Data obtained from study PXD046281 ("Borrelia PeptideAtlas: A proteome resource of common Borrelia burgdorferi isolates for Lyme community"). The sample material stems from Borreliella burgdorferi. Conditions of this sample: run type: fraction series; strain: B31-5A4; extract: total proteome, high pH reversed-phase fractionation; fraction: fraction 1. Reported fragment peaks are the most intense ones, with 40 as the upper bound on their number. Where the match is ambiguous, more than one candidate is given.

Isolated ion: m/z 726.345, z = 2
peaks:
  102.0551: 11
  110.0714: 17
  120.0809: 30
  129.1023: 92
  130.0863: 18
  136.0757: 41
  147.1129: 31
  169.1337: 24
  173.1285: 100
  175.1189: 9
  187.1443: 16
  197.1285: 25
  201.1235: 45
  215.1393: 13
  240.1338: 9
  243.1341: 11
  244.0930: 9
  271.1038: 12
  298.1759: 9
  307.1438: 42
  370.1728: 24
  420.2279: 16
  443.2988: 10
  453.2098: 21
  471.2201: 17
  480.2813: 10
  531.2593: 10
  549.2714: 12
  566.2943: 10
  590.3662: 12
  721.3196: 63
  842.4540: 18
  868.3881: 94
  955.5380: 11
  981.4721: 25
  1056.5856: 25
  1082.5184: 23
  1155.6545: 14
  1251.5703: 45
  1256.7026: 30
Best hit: no reliable match
Precursor neutral mass: 1450.675 Da